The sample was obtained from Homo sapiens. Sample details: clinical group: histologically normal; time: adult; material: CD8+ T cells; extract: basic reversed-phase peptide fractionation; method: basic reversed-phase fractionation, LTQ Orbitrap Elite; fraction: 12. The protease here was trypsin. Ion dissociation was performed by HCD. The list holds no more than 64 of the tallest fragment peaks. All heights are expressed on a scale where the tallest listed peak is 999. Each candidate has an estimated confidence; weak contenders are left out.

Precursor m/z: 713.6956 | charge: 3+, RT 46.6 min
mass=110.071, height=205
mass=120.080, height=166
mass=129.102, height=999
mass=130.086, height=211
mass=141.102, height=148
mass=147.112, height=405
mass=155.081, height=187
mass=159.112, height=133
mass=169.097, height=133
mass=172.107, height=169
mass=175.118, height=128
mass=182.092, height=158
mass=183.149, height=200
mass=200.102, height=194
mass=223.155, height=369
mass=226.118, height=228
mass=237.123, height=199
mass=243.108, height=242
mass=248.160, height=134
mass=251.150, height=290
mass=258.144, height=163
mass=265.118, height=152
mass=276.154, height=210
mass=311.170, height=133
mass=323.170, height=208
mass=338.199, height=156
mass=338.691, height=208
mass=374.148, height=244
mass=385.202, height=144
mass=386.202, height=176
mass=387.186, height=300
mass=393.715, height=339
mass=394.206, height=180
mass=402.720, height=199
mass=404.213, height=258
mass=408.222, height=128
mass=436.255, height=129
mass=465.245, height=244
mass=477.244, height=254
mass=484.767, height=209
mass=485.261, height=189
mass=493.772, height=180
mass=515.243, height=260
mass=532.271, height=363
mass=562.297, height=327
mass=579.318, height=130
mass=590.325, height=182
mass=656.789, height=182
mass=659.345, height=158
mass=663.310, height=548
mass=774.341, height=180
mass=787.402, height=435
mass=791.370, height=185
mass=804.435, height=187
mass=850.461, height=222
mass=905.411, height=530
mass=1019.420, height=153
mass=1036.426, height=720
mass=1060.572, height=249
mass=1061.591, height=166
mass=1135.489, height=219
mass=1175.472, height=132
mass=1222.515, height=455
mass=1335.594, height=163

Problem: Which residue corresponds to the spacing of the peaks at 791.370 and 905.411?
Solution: The two peaks differ by 114.041; this matches asparagine (N), residue mass 114.043.

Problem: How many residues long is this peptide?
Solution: The peptide has 19 residues.

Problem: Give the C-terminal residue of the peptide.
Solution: Lysine, symbol K.

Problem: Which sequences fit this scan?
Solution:
  QAKPGPPQLSVMNQMQQEK: very strong

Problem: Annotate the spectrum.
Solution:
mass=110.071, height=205 [n/a]
mass=120.080, height=166 [n/a]
mass=129.102, height=999 [y1-H2O]
mass=130.086, height=211 [y1-NH3]
mass=141.102, height=148 [n/a]
mass=147.112, height=405 [y1]
mass=155.081, height=187 [internal PG]
mass=159.112, height=133 [n/a]
mass=169.097, height=133 [n/a]
mass=172.107, height=169 [a2]
mass=175.118, height=128 [n/a]
mass=182.092, height=158 [b2-H2O]
mass=183.149, height=200 [n/a]
mass=200.102, height=194 [b2]
mass=223.155, height=369 [n/a]
mass=226.118, height=228 [internal PQ]
mass=237.123, height=199 [n/a]
mass=243.108, height=242 [internal NQ]
mass=248.160, height=134 [n/a]
mass=251.150, height=290 [n/a]
mass=258.144, height=163 [y2-H2O]
mass=265.118, height=152 [n/a]
mass=276.154, height=210 [y2]
mass=311.170, height=133 [b3-NH3]
mass=323.170, height=208 [internal PPQ]
mass=338.199, height=156 [n/a]
mass=338.691, height=208 [b7 2+]
mass=374.148, height=244 [internal MNQ]
mass=385.202, height=144 [n/a]
mass=386.202, height=176 [y3-H2O]
mass=387.186, height=300 [y3-NH3]
mass=393.715, height=339 [b8-H2O 2+]
mass=394.206, height=180 [b8-NH3 2+]
mass=402.720, height=199 [b8 2+]
mass=404.213, height=258 [y3]
mass=408.222, height=128 [b4-NH3]
mass=436.255, height=129 [internal PPQL]
mass=465.245, height=244 [b5-NH3]
mass=477.244, height=254 [internal PGPPQ]
mass=484.767, height=209 [n/a]
mass=485.261, height=189 [n/a]
mass=493.772, height=180 [b10-H2O 2+]
mass=515.243, height=260 [y4-NH3]
mass=532.271, height=363 [y4]
mass=562.297, height=327 [b6-NH3]
mass=579.318, height=130 [b6]
mass=590.325, height=182 [internal PGPPQL]
mass=656.789, height=182 [n/a]
mass=659.345, height=158 [b7-NH3]
mass=663.310, height=548 [y5]
mass=774.341, height=180 [y6-NH3]
mass=787.402, height=435 [b8-NH3]
mass=791.370, height=185 [y6]
mass=804.435, height=187 [b8]
mass=850.461, height=222 [n/a]
mass=905.411, height=530 [y7]
mass=1019.420, height=153 [y8-NH3]
mass=1036.426, height=720 [n/a]
mass=1060.572, height=249 [n/a]
mass=1061.591, height=166 [n/a]
mass=1135.489, height=219 [n/a]
mass=1175.472, height=132 [n/a]
mass=1222.515, height=455 [n/a]
mass=1335.594, height=163 [n/a]

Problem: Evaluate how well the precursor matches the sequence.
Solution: Calculated m/z 713.6944 implies an error of +1.7 ppm.

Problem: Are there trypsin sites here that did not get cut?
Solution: None present.